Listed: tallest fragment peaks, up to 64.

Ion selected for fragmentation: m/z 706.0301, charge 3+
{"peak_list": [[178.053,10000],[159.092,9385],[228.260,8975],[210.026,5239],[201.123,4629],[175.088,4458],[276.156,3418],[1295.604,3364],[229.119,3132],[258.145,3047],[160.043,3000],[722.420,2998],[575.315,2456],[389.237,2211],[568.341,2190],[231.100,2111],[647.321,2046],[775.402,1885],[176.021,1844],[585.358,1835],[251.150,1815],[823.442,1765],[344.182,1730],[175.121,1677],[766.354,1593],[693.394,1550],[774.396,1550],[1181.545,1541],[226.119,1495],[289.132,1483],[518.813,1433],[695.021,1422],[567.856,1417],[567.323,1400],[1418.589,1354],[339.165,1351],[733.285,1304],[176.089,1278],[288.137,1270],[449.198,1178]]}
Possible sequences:
* KTEIIHVNNDEFTWLEK [very high, 99%]
Mods: none; Molecular formula: C96H146N24O30; Calculated monoisotopic mass: 2115.0637 Da; Precursor error: +2.3 ppm; Cleavages seen: 8 of 16; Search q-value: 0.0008; Observed mass: 2115.068 Da
Ion assignments:
- 276.156: y2
- 389.237: y3
- 575.315: y4
- 823.442: y6
- 1181.545: y9
- 1295.604: y10
- 766.354: y12²⁺
- 585.358: b5
- 722.420: b6
- 647.321: b11²⁺
- 258.145: y2-H2O
- 568.341: b5-NH3
- 344.182: int(TEI)
- 159.092: imm W

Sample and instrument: The sample was taken from Temnothorax nylanderi. The study asks how the cestode Anomotaenia brevis changes its ant intermediate host Temnothorax nylanderi, which lives longer and changes behaviour and colour when infected. Haemolymph proteomes of infected ants and uninfected ants were compared to find parasite-secreted proteins and shifts in host proteins. Protein digestion was performed with trypsin. Spectra from Q Exactive HF, fragmentation method HCD.